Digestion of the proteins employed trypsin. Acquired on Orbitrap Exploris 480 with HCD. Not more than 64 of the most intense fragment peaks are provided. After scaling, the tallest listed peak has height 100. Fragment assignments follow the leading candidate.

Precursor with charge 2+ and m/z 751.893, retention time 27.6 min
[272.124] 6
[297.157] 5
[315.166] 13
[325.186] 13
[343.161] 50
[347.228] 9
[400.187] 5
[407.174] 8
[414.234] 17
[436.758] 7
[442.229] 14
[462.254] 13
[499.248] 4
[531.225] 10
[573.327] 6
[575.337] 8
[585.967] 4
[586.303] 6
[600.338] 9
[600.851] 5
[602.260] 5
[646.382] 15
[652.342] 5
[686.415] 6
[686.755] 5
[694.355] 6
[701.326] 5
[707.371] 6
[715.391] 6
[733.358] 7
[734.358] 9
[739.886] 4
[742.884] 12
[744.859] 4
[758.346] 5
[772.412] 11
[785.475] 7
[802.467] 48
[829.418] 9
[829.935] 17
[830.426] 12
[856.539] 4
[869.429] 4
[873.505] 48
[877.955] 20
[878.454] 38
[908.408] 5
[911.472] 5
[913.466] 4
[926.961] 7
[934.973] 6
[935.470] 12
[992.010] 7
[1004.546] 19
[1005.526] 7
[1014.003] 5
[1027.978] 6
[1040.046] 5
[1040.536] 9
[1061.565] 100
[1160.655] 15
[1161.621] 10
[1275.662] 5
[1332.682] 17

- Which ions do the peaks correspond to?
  {"y_3 +SIK": 347.228, "y_4 +D": 462.254, "y_5 +I": 575.337, "y_6 +A": 646.382, "y_8 +GV": 802.467, "y_9 +A": 873.505, "y_10 +M": 1004.546, "y_11 +G": 1061.565, "y_13 +DV": 1275.662, "y_14 +G": 1332.682, "b_4": 343.161, "b_5 +V": 442.229, "b_6 +G": 499.248, "b_8 +MA": 701.326, "b_9 +G": 758.346, "a_4": 315.166, "a_5": 414.234, "p-H2O^2": 742.884, "int(GDV)": 272.124}

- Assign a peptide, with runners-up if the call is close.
  VAGDVGMAGVAIDSIK [0.90]

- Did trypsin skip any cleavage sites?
  Missed sites: 0.

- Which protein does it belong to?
  methylmalonyl-CoA mutase (mutB, Q1DA39), residues 136 to 151.

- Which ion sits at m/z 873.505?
  The annotation at m/z 873.505 is y_9, which stands for the last 9 residues (AGVAIDSIK), charge 1+.